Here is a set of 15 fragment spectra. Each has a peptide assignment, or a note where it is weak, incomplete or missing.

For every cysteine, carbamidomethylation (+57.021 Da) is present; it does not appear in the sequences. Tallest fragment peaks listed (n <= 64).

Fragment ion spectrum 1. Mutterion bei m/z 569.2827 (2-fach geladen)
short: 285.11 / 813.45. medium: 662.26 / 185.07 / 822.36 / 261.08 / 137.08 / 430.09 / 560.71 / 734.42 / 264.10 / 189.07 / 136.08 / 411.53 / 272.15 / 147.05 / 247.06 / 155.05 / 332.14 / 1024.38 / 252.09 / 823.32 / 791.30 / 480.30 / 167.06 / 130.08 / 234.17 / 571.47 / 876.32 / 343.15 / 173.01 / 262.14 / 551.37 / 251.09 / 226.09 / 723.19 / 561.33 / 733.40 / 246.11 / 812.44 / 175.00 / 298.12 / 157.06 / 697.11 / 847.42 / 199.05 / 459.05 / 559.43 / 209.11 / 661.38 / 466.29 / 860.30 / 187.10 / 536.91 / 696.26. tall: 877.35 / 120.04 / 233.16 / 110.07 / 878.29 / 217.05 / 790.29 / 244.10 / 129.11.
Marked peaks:
ion	m/z
imm. F	120.04
y1-H2O	167.06
y1	185.07
a2	233.16
b2	261.08
y2	272.15
y4	430.09
y6	662.26
y7	733.40
y8	790.29
y8 13C	791.30
y9-NH3	860.30
y9	877.35
y9 13C	878.29
y10	1024.38
Suggested sequence: LFSGATMASSR[Label:13C(6)15N(4)], 0.99

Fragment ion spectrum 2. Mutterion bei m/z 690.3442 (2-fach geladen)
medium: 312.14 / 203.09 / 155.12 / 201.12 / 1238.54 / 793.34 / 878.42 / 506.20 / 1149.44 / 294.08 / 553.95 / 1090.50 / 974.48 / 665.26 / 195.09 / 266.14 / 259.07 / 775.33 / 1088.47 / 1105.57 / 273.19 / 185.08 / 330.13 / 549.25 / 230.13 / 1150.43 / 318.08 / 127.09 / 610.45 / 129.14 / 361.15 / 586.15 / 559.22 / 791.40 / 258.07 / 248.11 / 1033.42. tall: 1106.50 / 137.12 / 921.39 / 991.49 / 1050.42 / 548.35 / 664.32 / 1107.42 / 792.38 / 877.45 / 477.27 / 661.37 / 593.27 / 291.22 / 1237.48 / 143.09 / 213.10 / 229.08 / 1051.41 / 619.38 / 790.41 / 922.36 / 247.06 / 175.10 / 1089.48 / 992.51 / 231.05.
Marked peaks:
ion	m/z
y1-H2O	137.12
b2	143.09
y1	155.12
y2-H2O	273.19
y2	291.22
a4	361.15
y4	477.27
y5	548.35
y5 13C	549.25
y10(2+)	553.95
y11-H2O(2+)	610.45
y11(2+)	619.38
y6	661.37
y7	790.41
y7 13C	791.40
y8	877.45
y8 13C	878.42
y9-NH3	974.48
y9	991.49
y9 13C	992.51
y10-H2O	1088.47
b11	1089.48
b11 13C	1090.50
y10	1106.50
y10 13C	1107.42
y11	1237.48
y11 13C	1238.54
Suggested sequence: AAMDNSEIAGEK[Label:13C(6)15N(2)]K[Label:13C(6)15N(2)], 0.99

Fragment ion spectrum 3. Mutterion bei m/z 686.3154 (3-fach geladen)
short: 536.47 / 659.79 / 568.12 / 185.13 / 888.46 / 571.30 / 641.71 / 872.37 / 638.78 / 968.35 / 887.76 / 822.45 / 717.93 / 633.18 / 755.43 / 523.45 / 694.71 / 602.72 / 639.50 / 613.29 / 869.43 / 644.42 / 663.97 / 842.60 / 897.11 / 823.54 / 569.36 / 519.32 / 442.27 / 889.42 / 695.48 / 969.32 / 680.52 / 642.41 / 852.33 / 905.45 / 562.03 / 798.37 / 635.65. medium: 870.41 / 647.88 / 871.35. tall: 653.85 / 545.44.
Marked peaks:
ion	m/z
y1	185.13
y8-H2O(2+)	536.47
y8(2+)	545.44
y13-H3PO4(3+)	568.12
y4	571.30
y9(2+)	602.72
parent-H3PO4(3+)	653.85
b12-H3PO4(2+)	694.71
y11-H3PO4(2+)	717.93
b7-H3PO4	755.43
y6	822.45
b8-H3PO4	870.41
b8-H3PO4 13C	871.35
b15-H3PO4(2+)	887.76
b8	968.35
b8 13C	969.32
Suggested sequence: AGETR[Label:13C(6)15N(4)]FT[Phospho]DTR[Label:13C(6)15N(4)]K[Label:13C(6)15N(2)]DEQER[Label:13C(6)15N(4)], 0.75; AGET[Phospho]R[Label:13C(6)15N(4)]FTDTR[Label:13C(6)15N(4)]K[Label:13C(6)15N(2)]DEQER[Label:13C(6)15N(4)], 0.15; AGETR[Label:13C(6)15N(4)]FTDT[Phospho]R[Label:13C(6)15N(4)]K[Label:13C(6)15N(2)]DEQER[Label:13C(6)15N(4)], 0.05
The peaks do not settle the modification site.

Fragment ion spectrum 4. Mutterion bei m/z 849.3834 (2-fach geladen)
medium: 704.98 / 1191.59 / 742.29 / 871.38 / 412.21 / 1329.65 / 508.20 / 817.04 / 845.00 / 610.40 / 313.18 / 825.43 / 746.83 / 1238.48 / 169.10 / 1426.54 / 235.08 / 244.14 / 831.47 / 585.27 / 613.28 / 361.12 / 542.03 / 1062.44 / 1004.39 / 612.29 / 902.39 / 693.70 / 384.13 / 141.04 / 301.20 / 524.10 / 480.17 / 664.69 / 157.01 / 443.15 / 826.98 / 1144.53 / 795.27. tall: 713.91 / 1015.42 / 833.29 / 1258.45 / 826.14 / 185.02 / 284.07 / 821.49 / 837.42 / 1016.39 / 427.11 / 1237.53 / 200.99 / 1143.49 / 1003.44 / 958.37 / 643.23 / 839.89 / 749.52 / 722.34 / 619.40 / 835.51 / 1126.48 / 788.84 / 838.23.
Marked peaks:
ion	m/z
y1	185.02
b2	200.99
a3	244.14
y2	313.18
a5	412.21
y3	427.11
y8(2+)	480.17
y9(2+)	508.20
y4-H2O	524.10
y4	542.03
y5	643.23
y13(2+)	713.91
y6	742.29
y14(2+)	749.52
y7	871.38
y8	958.37
y9	1015.42
y9 13C	1016.39
y10	1143.49
y10 13C	1144.53
y11	1258.45
y12	1329.65
y13	1426.54
Suggested sequence: AEAPADQGSEVTDNQR[Label:13C(6)15N(4)], 0.99

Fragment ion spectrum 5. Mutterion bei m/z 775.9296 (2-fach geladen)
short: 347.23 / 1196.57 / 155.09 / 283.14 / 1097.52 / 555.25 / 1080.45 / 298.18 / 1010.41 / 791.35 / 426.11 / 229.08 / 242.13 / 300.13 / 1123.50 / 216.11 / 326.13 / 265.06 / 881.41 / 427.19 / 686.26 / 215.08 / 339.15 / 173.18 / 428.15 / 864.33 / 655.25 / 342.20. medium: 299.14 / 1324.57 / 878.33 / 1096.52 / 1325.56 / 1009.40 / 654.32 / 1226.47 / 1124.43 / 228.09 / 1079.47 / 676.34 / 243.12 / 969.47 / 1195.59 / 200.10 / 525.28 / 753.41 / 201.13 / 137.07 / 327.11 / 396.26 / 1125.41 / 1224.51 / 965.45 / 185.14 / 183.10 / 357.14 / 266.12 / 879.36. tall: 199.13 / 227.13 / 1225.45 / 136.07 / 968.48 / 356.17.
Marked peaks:
ion	m/z
y1	155.09
a2	199.13
b2	227.13
y2-H2O	265.06
y2-NH3	266.12
y2	283.14
b3-NH3	339.15
b3	356.17
b3 13C	357.14
y3	396.26
y4	525.28
a5	555.25
y5	654.32
y5 13C	655.25
y6	753.41
y7-NH3	864.33
y7	881.41
y8	968.48
y8 13C	969.47
b9-NH3	1009.40
b9-NH3 13C	1010.41
y9-NH3	1079.47
y9-NH3 13C	1080.45
y9	1096.52
y9 13C	1097.52
y10	1195.59
y10 13C	1196.57
y11	1324.57
y11 13C	1325.56
Suggested sequence: LLEVQSQVEELQK[Label:13C(6)15N(2)], 0.99

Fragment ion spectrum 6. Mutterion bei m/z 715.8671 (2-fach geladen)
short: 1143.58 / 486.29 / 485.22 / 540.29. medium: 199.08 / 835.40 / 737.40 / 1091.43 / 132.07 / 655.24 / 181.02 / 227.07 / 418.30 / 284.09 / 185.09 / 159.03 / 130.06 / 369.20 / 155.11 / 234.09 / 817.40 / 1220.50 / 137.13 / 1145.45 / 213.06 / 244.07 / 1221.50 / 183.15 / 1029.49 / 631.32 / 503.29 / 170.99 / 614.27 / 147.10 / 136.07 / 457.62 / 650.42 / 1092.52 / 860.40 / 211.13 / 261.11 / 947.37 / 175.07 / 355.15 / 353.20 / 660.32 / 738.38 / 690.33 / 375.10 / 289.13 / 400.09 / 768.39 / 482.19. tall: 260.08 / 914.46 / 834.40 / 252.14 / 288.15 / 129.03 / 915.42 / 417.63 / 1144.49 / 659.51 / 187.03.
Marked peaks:
ion	m/z
imm. Y	136.07
y1-H2O	137.13
y1	155.11
a2	183.15
b2	211.13
y2-H2O	234.09
y2	252.14
y3	353.20
a4	369.20
y13(2+)	659.51
y6	690.33
y8	860.40
y9	947.37
y11	1091.43
y11 13C	1092.52
y12	1220.50
y12 13C	1221.50
Suggested sequence: LPEGSSGLSSYTPK[Label:13C(6)15N(2)], 0.99

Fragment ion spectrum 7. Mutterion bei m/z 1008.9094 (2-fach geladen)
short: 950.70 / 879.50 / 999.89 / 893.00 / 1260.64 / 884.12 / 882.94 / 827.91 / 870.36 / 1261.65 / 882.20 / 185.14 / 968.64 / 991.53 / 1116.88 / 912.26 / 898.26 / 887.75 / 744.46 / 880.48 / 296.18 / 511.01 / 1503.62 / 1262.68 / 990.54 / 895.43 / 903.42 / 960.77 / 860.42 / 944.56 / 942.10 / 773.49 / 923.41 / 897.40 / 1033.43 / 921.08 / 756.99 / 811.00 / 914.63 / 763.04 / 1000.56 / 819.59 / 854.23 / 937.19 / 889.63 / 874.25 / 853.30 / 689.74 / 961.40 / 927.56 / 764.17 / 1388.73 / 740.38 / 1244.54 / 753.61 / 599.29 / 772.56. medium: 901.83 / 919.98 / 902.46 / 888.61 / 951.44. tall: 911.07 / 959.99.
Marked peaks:
ion	m/z
y1	185.14
b5-H3PO4	599.29
y7-H3PO4	870.36
y13-H3PO4(2+)	895.43
y13(2+)	944.56
b7-H3PO4	951.44
parent-H3PO4(2+)	959.99
parent-H2O(2+)	999.89
Suggested sequence: ER[Label:13C(6)15N(4)]HPS[Phospho]WR[Label:13C(6)15N(4)]S[Phospho]EETQER[Label:13C(6)15N(4)], 0.55; ER[Label:13C(6)15N(4)]HPS[Phospho]WR[Label:13C(6)15N(4)]SEET[Phospho]QER[Label:13C(6)15N(4)], 0.40
The peaks do not settle the modification site.

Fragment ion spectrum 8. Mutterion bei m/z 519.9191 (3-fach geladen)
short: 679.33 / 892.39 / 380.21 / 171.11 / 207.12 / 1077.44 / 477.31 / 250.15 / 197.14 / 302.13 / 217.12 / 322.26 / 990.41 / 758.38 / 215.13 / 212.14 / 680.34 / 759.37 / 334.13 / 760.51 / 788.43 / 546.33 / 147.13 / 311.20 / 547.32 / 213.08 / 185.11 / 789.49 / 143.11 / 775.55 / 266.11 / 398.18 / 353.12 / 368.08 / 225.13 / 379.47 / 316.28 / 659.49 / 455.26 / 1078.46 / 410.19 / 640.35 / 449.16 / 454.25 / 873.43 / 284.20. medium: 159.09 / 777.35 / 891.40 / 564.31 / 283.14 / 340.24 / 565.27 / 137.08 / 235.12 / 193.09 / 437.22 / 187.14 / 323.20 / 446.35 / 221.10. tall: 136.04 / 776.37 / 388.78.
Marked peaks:
ion	m/z
imm. Y	136.04
a2	143.11
b2	171.11
y2	212.14
y5(2+)	283.14
y3-H2O	322.26
y3-NH3	323.20
b3	334.13
y3	340.24
y7(2+)	388.78
y8-H2O(2+)	437.22
y8(2+)	446.35
y4	477.31
y5-H2O	546.33
y5	564.31
y6	679.33
y7-H2O	758.38
y7	776.37
y7 13C	777.35
y8-H2O	873.43
y8	891.40
y8 13C	892.39
y9	990.41
y10	1077.44
y10 13C	1078.46
Suggested sequence: LGYFSVDPDSHQGK[Label:13C(6)15N(2)], 0.99

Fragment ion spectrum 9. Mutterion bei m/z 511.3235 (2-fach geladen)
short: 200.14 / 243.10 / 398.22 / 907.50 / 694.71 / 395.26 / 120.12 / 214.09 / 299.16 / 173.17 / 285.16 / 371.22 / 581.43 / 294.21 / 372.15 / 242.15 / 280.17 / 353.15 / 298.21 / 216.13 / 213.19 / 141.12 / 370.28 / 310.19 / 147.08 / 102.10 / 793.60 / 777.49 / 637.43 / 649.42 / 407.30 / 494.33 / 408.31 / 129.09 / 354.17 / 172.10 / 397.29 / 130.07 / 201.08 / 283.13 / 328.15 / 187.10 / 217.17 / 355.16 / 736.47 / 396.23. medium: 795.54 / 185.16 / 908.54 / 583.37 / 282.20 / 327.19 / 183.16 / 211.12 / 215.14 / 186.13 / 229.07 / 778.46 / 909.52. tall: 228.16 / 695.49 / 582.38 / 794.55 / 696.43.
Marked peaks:
ion	m/z
y1	185.16
a2	200.14
b2-NH3	211.12
b2	228.16
y2-H2O	280.17
y2	298.21
a3	299.16
b3-NH3	310.19
b3	327.19
y3	397.29
y5	582.38
y5 13C	583.37
y6	695.49
y6 13C	696.43
y7-NH3	777.49
y7	794.55
y7 13C	795.54
y8	908.54
y8 13C	909.52
Suggested sequence: LNVLANVIR[Label:13C(6)15N(4)], 0.99

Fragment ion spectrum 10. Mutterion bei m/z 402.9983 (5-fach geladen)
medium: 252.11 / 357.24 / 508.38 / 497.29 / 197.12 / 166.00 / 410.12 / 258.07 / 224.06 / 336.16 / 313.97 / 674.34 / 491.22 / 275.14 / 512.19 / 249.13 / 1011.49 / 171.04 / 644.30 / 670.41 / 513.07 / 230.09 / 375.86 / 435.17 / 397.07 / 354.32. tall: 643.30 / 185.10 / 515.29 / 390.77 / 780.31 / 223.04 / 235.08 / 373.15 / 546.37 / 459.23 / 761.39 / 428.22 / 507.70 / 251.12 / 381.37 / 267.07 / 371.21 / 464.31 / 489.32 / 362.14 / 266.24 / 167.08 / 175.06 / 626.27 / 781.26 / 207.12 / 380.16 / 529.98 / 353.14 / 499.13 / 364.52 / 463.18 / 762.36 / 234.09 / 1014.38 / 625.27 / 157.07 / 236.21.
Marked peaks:
ion	m/z
b2-H2O	157.07
y1-H2O	167.08
b2	175.06
y1	185.10
b3-H2O or y5(2+)	258.07
y3	371.21
y4-H2O or y11(3+)	410.12
y4	428.22
y5-H2O	497.29
y9(2+)	507.70
y5	515.29
y6	643.30
y6 13C	644.30
y12-H2O(2+)	670.41
y7	780.31
y7 13C	781.26
y9	1014.38
Suggested sequence: SSTQLHELTPHHQSGGER[Label:13C(6)15N(4)], 0.99

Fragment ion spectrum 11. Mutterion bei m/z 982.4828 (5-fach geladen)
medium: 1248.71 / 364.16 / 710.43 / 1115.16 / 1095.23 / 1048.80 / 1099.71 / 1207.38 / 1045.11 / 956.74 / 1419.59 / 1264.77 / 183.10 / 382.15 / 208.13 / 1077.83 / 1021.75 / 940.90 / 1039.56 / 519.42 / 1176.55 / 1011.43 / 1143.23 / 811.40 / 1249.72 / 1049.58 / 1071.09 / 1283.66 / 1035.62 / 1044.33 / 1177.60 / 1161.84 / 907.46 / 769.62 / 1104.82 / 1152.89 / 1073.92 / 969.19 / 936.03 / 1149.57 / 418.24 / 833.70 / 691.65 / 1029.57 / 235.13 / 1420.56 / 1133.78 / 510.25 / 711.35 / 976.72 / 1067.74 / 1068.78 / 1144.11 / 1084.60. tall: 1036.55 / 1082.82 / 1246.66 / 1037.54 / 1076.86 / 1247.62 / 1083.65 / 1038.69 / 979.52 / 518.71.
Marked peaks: no assignments
Suggested sequence: unassigned

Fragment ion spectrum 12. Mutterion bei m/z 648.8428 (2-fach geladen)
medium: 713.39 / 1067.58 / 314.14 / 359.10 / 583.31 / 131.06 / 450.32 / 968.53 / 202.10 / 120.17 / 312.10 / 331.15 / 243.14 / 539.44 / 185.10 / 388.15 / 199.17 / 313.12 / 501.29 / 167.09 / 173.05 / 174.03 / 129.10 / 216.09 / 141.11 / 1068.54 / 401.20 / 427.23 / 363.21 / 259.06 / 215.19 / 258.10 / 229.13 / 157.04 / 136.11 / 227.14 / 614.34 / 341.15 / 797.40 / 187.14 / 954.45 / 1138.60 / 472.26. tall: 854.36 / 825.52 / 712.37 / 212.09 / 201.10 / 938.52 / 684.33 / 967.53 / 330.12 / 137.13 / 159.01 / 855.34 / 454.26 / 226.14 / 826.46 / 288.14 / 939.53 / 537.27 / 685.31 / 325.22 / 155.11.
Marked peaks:
ion	m/z
a2	131.06
y1-H2O	137.13
b2-H2O	141.11
y1	155.11
b2	159.01
b3-H2O	212.09
y2	226.14
y3	325.22
b4-H2O	341.15
b4	359.10
y4	454.26
b5	472.26
y5	583.31
y6	712.37
y6 13C	713.39
y7	825.52
y7 13C	826.46
y8	938.52
y8 13C	939.53
b9-H2O	954.45
y9	1067.58
y9 13C	1068.54
y10	1138.60
Suggested sequence: ASAELIEEEVAK[Label:13C(6)15N(2)], 0.99

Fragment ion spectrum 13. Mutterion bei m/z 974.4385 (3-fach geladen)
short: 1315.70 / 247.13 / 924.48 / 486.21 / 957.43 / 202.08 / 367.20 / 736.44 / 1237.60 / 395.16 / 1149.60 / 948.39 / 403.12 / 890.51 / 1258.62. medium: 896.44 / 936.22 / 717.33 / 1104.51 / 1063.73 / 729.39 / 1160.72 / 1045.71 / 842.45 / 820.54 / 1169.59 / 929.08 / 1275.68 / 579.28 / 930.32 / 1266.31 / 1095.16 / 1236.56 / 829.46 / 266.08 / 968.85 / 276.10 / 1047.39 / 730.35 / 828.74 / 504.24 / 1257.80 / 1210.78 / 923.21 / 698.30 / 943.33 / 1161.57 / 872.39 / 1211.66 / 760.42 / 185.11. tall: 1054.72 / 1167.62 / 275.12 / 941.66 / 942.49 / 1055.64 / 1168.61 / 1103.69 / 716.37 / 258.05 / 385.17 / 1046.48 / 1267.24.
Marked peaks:
ion	m/z
y1	185.11
b3(2+)	202.08
a2	247.13
b2	275.12
y3-H2O	367.20
y3	385.17
b3	403.12
b4-H2O	486.21
b4	504.24
b6-H2O	698.30
b6	716.37
b6 13C	717.33
y6	729.39
y6 13C	730.35
y12(2+)	736.44
b14-H3PO4(2+)	828.74
y7	842.45
y8-NH3	924.48
y23(3+)	929.08
y18-H3PO4(2+) or y17(2+)	1054.72
y18(2+)	1103.69
y10-H2O	1149.60
y10	1167.62
y10 13C	1168.61
y11-H3PO4	1236.56
y11-H3PO4 13C	1237.60
Suggested sequence: HHQTPDPHQEENHS[Phospho]PEVIGTWSLR[Label:13C(6)15N(4)], 0.98

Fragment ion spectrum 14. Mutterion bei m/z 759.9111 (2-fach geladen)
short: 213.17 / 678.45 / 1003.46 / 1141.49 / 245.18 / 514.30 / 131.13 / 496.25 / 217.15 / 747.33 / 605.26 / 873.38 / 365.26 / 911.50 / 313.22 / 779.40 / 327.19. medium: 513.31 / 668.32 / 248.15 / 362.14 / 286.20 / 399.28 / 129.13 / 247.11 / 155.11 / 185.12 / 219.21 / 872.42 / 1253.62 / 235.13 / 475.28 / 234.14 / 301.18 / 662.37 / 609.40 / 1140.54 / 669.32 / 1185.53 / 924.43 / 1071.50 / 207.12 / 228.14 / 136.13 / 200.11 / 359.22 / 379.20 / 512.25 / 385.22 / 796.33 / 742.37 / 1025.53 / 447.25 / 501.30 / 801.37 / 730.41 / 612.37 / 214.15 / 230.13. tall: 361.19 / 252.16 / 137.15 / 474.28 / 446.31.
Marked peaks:
ion	m/z
y1-H2O	137.15
y1	155.11
y2-H2O	234.14
y2-NH3	235.13
b2-H2O	248.15
y2	252.16
b3-H2O	361.19
y3	365.26
b3	379.20
y4	512.25
y9(2+)	513.31
y5	609.40
y8	911.50
y9	1025.53
y10	1140.54
y10 13C	1141.49
y11	1253.62
Suggested sequence: EK[Label:13C(6)15N(2)]IDNSNTPFLPK[Label:13C(6)15N(2)], 0.99

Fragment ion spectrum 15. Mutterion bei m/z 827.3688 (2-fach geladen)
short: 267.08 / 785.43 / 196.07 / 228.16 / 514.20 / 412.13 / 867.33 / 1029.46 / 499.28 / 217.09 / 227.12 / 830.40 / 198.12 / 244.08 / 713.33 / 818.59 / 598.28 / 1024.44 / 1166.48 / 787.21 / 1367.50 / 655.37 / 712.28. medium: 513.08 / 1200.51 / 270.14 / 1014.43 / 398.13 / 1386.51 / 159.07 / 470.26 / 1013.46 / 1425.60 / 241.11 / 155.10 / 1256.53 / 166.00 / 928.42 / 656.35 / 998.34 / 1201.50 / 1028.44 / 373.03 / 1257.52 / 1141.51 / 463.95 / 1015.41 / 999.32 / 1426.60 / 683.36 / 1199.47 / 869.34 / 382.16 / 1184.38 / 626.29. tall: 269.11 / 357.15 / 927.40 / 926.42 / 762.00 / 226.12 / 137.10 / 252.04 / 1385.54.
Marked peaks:
ion	m/z
y1-H2O	137.10
y1	155.10
imm. W	159.07
a2	241.11
b2	269.11
y2	270.14
y3	357.15
b3	398.13
y4	470.26
b4	513.08
b4 13C	514.20
a5	598.28
b5	626.29
y5	656.35
a6	712.28
y12(2+)	762.00
y6	785.43
parent-H2O(2+)	818.59
b7	869.34
b8	998.34
b8 13C	999.32
y8	1028.44
y8 13C	1029.46
y9	1141.51
b9-H2O	1166.48
b9	1184.38
y10	1256.53
y10 13C	1257.52
y11	1385.54
y11 13C	1386.51
Suggested sequence: MHEDINEEWISDK[Label:13C(6)15N(2)], 0.99

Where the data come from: Taxonomy: Homo sapiens. What were the spectra measured on? Orbitrap Fusion. MS2 resolution: low (0.5 m/z tolerance).